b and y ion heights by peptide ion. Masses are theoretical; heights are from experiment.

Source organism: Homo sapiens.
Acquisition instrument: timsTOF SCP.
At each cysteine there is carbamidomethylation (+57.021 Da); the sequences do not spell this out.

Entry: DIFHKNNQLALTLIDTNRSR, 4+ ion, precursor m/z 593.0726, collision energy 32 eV
317.175=43 = y5^2+;
538.296=44 = y9^2+;
594.838=87 = y10^2+;
630.357=100 = y11^2+;
633.343=94 = y5;
686.899=58 = y12^2+;
755.383=68 = b6;
861.454=46 = y7;
929.019=12 = y16^2+

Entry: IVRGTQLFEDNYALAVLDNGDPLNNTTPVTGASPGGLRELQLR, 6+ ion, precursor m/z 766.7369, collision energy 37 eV
527.330=32 = b5;
569.838=30 = y10^2+;
648.873=61 = y12^2+;
677.383=6 = y13^2+;
718.862=52 = b12^2+;
727.907=41 = y14^2+;
768.473=40 = b7;
825.968=100 = y16^2+;
846.441=15 = b15^2+;
984.037=15 = y19^2+;
1507.754=13 = b13

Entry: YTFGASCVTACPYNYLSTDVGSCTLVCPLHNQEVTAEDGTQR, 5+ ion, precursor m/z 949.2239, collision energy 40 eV
265.118=42 = b2;
412.187=11 = b3;
461.247=100 = y4;
540.245=43 = b5;
576.274=42 = y5;
617.289=17 = y11^2+;
627.277=26 = b6;
705.316=43 = y6;
742.840=10 = y13^2+;
776.353=14 = y7;
787.308=21 = b7;
799.382=16 = y14^2+;
847.908=37 = y15^2+;
877.401=51 = y8;
886.376=46 = b8;
927.924=5 = y16^2+;
976.469=5 = y9;
977.458=54 = y17^2+;
987.424=20 = b9;
1034.000=32 = y18^2+;
1058.461=21 = b10;
1084.524=25 = y19^2+;
1164.539=29 = y20^2+;
1208.055=22 = y21^2+;
1218.492=24 = b11;
1236.566=33 = y22^2+;
1315.545=9 = b12

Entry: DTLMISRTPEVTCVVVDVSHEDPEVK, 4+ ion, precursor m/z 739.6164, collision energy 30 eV
461.206=52 = b4;
472.277=76 = y4;
520.256=100 = y9^2+;
574.291=66 = b5;
627.304=89 = y11^2+;
661.323=20 = b6;
676.838=83 = y12^2+;
752.860=36 = b13^2+;
806.388=60 = y14^2+;
817.424=40 = b7;
853.405=69 = y7;
856.912=23 = y15^2+;
918.471=56 = b8;
940.437=56 = y8;
1070.017=60 = y19^2+;
1144.567=46 = b10;
1154.532=47 = y10

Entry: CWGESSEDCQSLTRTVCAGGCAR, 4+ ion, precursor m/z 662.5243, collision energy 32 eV
347.117=65 = b2;
376.152=57 = y7^2+;
404.139=51 = b3;
463.208=56 = y4;
520.230=33 = y5;
533.181=31 = b4;
591.267=100 = y6;
604.785=68 = y11^2+;
620.213=39 = b5;
661.327=64 = y12^2+;
704.843=63 = y13^2+;
707.245=33 = b6;
751.297=66 = y7;
768.872=39 = y14^2+;
836.288=30 = b7;
850.366=31 = y8;
899.362=55 = b15^2+;
906.401=56 = y16^2+;
951.315=17 = b8;
1111.346=37 = b9